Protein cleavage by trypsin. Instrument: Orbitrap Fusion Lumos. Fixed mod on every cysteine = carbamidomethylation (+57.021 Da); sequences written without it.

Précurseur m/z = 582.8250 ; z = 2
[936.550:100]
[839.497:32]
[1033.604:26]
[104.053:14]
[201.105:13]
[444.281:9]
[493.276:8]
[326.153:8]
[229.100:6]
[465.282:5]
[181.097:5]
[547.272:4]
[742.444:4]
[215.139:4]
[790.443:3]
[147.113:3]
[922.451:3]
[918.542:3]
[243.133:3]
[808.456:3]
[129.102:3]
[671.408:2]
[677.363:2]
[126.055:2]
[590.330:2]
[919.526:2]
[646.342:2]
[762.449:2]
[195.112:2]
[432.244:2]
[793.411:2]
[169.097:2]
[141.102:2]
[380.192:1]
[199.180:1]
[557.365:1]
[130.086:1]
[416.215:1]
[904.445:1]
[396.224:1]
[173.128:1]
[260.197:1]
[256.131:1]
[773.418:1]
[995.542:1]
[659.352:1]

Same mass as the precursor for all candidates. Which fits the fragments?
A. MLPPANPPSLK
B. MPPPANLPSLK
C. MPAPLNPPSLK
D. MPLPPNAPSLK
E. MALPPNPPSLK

It's B: MPPPANLPSLK.

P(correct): 99%
Identified fragments:
104.05 → immonium M
129.10 → y1-H2O
130.09 → y1-NH3
141.10 → PA-CO internal
147.11 → y1
169.10 → PA internal
195.11 → PP internal
201.11 → a2
229.10 → b2
260.20 → y2
326.15 → b3
380.19 → PPAN internal
396.22 → PANL internal
444.28 → y4
493.28 → PPANL internal
557.37 → y5
590.33 → PPPANL internal
671.41 → y6
742.44 → y7
839.50 → y8
918.54 → y9-H2O
919.53 → y9-NH3
936.55 → y9
1033.60 → y10